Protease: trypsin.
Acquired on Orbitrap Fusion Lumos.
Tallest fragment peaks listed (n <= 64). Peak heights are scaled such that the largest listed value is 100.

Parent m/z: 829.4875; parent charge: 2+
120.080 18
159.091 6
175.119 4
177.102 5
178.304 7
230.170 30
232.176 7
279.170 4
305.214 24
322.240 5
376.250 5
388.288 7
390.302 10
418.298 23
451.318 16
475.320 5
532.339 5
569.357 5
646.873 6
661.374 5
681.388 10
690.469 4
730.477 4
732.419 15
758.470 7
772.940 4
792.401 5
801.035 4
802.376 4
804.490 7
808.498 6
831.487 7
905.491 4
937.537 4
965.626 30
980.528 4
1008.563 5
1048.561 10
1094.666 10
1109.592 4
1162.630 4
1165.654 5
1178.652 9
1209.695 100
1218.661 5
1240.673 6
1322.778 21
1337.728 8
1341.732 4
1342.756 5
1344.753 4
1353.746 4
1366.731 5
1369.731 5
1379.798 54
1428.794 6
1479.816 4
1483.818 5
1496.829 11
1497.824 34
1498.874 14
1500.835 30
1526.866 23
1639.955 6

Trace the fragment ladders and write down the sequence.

Since the precursor at m/z 829.4875 has charge 2+, its neutral mass is 1656.960 Da.

b series (read from the N-terminus; start 1.007, a proton):
b1 418.298: +417.291 = L/I with the terminal +304.21
b3 965.626: +547.328 = tentatively D + K(+304.21), order unknown
b4 1094.666: +129.040 = E
b5 1209.695: +115.029 = D
b6 1322.778: +113.083 = L/I
b7 1379.798: +57.020 = G
b8 1526.866: +147.068 = F
From the end of the b ladder to the whole peptide (MH+, less water): 113.09 = L/I

These steps get as far as [+304.2071]-L{547.328}EDLGFL, leaving the gaps open. Mass does not tell L from I, so L stands for either.

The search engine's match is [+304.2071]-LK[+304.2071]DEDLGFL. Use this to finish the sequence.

K[+304.2071]D weighs 547.329, for the gap of 547.328.
Whole peptide: calculated 1656.958 Da, measured 1656.960.

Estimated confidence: 99%
Peak assignments: b(5) at 1209.70, b(7) at 1379.80, b(3) at 965.63, tag ion at 305.21, b(1) at 418.30, b(8) at 1526.87, b(6) at 1322.78, F immonium at 120.08, a(8) at 1498.87, b(4) at 1094.67, a(1) at 390.30, y(8) at 1240.67, K[+304.2071]DED internal at 792.40, y(2) at 279.17